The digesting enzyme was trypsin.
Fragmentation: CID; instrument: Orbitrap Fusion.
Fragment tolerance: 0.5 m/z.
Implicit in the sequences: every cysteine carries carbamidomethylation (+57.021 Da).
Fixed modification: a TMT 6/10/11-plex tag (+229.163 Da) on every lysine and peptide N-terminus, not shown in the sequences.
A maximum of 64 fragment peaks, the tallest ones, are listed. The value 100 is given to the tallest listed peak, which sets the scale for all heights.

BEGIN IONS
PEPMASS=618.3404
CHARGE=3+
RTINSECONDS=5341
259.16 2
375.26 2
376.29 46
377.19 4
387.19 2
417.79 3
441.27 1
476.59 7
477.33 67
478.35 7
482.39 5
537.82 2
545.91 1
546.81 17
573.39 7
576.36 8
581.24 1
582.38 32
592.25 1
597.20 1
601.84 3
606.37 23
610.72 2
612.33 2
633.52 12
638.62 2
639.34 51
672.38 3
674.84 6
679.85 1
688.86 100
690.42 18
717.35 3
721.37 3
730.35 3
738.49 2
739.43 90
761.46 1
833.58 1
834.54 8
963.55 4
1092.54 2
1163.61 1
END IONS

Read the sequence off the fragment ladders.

The precursor sits at m/z 618.3404 with charge 3+, so the neutral mass is 1851.999 Da.

y series (read from the C-terminus; start 19.018, water plus a proton):
y1 376.29: +357.27 = K(+229.16)
y2 477.33: +101.04 = T
y3 576.36: +99.03 = V
y4 633.52: +57.16 = G
y5 690.42: +56.90 = G
y6 761.46: +71.04 = A
From the end of the y ladder to the whole peptide (MH+): 1091.55 = an open gap

b ladder, read from the N-terminal end, beginning with a proton (1.007):
b 721.37: +720.36 = an open gap
b 834.54: +113.17 = L/I
b 963.55: +129.01 = E
b 1092.54: +128.99 = E
b 1163.61: +71.07 = A

Combined: <720.36>LEEAGGVTK. These steps give only the mass of each gap. L = Leu or Ile.

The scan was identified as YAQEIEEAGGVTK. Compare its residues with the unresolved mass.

720.36: (+229.16)-YAQE, 720.365 by calculation
Its calculated mass is 1851.998 Da, and the precursor gives 1851.999.

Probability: 0.99
Ion assignments:
y1	376.29
y2	477.33
y3	576.36
y4	633.52
y5	690.42
y6	761.46
b4	721.37
b5	834.54
b5++	417.79
b6	963.55
b6++	482.39
b7	1092.54
b7++	546.81
b8	1163.61
b8++	582.38
b10++	639.34
b11++	688.86
b12++	739.43
y5-H2O	672.38
b8-H2O++	573.39
b9-H2O++	601.84
b12-H2O++	730.35
y1 isotope	377.19
y2 isotope	478.35